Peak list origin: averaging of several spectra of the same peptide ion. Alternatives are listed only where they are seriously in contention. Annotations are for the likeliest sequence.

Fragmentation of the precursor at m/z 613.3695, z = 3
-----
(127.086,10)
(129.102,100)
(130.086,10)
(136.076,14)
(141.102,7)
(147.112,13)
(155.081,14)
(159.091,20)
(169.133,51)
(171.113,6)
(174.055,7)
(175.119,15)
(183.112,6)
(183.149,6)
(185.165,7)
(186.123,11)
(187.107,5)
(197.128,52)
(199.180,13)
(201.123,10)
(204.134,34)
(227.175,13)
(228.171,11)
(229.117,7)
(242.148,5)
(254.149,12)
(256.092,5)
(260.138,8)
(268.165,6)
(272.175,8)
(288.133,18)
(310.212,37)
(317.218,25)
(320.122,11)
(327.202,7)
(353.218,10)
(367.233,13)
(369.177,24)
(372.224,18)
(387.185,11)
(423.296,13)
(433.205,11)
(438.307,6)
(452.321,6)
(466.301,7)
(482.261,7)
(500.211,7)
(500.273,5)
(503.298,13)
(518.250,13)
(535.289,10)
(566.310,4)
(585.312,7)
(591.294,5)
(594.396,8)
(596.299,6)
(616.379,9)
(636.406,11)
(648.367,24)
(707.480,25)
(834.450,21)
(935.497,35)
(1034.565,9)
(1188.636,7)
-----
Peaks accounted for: 147.11 is y(1), 204.13 is y(2), 317.22 is y(3), 503.30 is y(4), 648.37 is y(5), 834.45 is y(6), 935.50 is y(7), 1034.57 is y(8), 566.31 is y(9)++, 1188.64 is y(10), 228.17 is b(2), 707.48 is b(7), 129.10 is y(1)-H2O, 130.09 is y(1)-NH3, 186.12 is y(2)-H2O, 187.11 is y(2)-NH3, 254.15 is internal GPV, 268.17 is internal LGP, 310.21 is internal PVL, 367.23 is internal LGPV, 423.30 is internal PVLL, 433.21 is internal TWL(diox), 438.31 is internal KPVL, 159.09 is Imm-W
Best hit: VKPVLLGPVTWL(diox)WLGK - high, 99%
Elemental formula: C91H144N20O20
Calculated monoisotopic mass: 1837.0866 Da
Bond coverage: 11 of 15
Residues the ladder does not order: V1-K2, P3-L6

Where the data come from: The sample was taken from Escherichia coli. Ions fragmented via HCD.